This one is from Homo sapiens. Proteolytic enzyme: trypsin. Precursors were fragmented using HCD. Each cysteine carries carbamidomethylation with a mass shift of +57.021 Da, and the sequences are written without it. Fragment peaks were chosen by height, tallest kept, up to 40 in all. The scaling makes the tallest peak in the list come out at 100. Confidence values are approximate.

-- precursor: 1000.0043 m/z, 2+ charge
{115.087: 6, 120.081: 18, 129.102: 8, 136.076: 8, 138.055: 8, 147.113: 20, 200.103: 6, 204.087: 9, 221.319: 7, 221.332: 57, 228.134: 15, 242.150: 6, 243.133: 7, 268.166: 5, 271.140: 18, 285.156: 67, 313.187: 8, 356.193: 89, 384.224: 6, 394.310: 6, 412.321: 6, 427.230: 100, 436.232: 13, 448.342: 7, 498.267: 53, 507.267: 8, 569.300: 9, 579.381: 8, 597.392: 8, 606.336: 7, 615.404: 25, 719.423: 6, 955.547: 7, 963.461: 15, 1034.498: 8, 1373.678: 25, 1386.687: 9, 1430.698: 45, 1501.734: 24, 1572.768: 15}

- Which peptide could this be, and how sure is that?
  [+43.0058]-ALGAAAAGPELAELQEMWK [confident, 99%]

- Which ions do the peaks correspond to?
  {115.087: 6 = ?, 120.081: 18 = ?, 129.102: 8 = y1-18, 136.076: 8 = ?, 138.055: 8 = ?, 147.113: 20 = y1, 200.103: 6 = int(GAA), 204.087: 9 = ?, 221.319: 7 = ?, 221.332: 57 = ?, 228.134: 15 = b2, 242.150: 6 = int(LQ), 243.133: 7 = int(EL), 268.166: 5 = ?, 271.140: 18 = int(GAAA), 285.156: 67 = b3, 313.187: 8 = int(LGAA), 356.193: 89 = b4, 384.224: 6 = ?, 394.310: 6 = ?, 412.321: 6 = ?, 427.230: 100 = b5, 436.232: 13 = ?, 448.342: 7 = ?, 498.267: 53 = b6, 507.267: 8 = ?, 569.300: 9 = b7, 579.381: 8 = ?, 597.392: 8 = ?, 606.336: 7 = ?, 615.404: 25 = ?, 719.423: 6 = ?, 955.547: 7 = ?, 963.461: 15 = y7, 1034.498: 8 = y8, 1373.678: 25 = y11, 1386.687: 9 = ?, 1430.698: 45 = y12, 1501.734: 24 = y13, 1572.768: 15 = y14}

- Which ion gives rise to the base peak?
  The peak at m/z 427.230 comes from b5, that is, the first 5 residues (ALGAA), charge 1+.

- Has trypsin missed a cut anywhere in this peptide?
  Zero.

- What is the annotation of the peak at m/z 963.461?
  The ion at m/z 963.461 is y7, corresponding to the last 7 residues (ELQEMWK), charge 1+.

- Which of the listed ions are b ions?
  b2, b3, b4, b5, b6 and b7.